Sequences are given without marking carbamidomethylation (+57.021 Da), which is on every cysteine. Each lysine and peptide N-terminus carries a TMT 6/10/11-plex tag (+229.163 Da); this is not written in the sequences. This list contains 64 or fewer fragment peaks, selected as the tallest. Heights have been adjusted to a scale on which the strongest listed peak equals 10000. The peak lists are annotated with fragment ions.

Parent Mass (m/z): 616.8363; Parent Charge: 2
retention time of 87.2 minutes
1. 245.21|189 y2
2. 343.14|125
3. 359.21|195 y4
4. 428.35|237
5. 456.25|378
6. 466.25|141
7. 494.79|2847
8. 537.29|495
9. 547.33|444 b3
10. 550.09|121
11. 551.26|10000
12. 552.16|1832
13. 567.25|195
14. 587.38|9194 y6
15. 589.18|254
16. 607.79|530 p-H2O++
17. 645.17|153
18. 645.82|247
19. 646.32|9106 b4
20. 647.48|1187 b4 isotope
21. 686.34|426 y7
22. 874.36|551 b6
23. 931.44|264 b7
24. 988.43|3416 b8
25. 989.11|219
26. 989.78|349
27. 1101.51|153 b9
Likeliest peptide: DAMVPMGGLL
Estimated confidence: secure
Competing matches: none
Mods: only the fixed ones
Molecular formula: C51[13C]4H94N11[15N]O15S2
Monoisotopic mass: 1231.6508 Da
Matched intensity: 59%
Cleavages seen: 6 of 9
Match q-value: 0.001
Source protein: Tryptophanase (tnaA, Q8XB34)
Taxon: Escherichia coli
Measured neutral mass: 1231.658 Da
Termini: one end was not made by the enzyme
Residues the ladder does not order: D1-M3, P5-M6

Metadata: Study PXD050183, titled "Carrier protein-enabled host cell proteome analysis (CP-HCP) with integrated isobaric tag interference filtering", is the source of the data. The sample analysed here came from Escherichia coli. Sample conditions: strain: DH5-alpha; material: cell lysate digest; medium: LB broth. Digestion enzyme: trypsin. Mass spectrometer Orbitrap Fusion, fragmentation CID. Fragment tolerance: 0.5 m/z.